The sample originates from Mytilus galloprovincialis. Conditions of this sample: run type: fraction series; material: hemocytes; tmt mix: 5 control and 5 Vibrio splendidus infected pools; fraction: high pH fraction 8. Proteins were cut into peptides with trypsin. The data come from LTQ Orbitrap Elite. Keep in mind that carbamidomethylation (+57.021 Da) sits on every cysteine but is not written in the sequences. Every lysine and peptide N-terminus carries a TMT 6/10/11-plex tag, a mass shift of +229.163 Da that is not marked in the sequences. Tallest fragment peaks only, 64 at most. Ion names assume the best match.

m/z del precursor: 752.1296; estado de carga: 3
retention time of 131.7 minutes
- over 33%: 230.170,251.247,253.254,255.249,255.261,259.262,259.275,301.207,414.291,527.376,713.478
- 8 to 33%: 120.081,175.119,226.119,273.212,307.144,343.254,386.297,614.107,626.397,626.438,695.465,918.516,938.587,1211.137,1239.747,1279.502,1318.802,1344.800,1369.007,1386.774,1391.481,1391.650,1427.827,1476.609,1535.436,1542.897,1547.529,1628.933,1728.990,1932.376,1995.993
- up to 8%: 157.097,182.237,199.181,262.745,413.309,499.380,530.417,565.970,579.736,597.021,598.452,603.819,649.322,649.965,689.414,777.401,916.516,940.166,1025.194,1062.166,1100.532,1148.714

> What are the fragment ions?
y1 (175.12), y5 (626.40), y12 (1628.93), b1 (301.21), b2 (414.29), b3 (527.38), b4 (626.44), b5 (713.48), b7 (938.59), y10-NH3 (1427.83), b5-H2O (695.47), a1 (273.21), a2 (386.30), a3 (499.38), a4 (598.45), immonium F (120.08), whole tag (230.17)

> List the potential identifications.
AIIVSPQFEGKPLLQR
Certainty: 99%

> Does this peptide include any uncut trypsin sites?
No.